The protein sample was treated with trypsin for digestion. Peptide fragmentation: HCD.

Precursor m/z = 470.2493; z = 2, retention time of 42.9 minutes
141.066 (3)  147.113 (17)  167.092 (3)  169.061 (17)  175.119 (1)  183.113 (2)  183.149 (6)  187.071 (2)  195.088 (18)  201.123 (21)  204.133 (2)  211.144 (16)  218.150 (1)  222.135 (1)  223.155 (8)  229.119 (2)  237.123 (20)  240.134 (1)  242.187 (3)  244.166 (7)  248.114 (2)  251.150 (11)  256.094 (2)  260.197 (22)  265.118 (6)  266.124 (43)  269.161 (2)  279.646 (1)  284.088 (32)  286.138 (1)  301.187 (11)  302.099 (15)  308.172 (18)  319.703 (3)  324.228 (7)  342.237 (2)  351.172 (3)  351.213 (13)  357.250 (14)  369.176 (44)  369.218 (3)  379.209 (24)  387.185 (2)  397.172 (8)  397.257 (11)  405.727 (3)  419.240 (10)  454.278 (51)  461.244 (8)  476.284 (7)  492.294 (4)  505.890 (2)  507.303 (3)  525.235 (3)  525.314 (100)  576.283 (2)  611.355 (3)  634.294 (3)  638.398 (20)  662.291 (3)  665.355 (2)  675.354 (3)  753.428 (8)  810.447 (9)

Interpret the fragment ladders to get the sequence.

Neutral mass 938.484 Da (precursor m/z 470.2493, 2+).

Take water plus a proton (19.018) as the start and read the y series from the C-terminus:
y1 147.113: +128.095 = K
y2 260.197: +113.084 = L/I
y3 397.257: +137.060 = H
y4 454.278: +57.021 = G
y5 525.314: +71.036 = A
y6 638.398: +113.084 = L/I
y7 753.428: +115.030 = D
y8 810.447: +57.019 = G
Delta mass, final y ion to intact peptide (MH+): 129.04 = E

b series read N-terminus first; origin at a proton (1.007):
b ion 187.071: +186.064 = a gap that fits W, or A + D, or E + G (order open)
b ion 302.099: +115.028 = D

The peptide matched here is EGDIAGHLK; its mass is calculated as 938.482 Da. These steps cannot tell L from I.

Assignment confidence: 99%
Explained peaks:
147.11: y1
260.20: y2
397.26: y3
454.28: y4
525.31: y5
638.40: y6
319.70: y6++
753.43: y7
810.45: y8
405.73: y8++
187.07: b2
302.10: b3
242.19: y2-H2O
169.06: b2-H2O
284.09: b3-H2O
397.17: b4-H2O
525.24: b6-H2O
662.29: b7-H2O
461.24: p-H2O++
167.09: GH-CO internal
195.09: GH internal
201.12: DI-CO internal
223.16: HL-CO internal
229.12: DI internal
251.15: HL internal
266.12: AGH internal
286.14: GDI internal
308.17: GHL internal
379.21: IAGH internal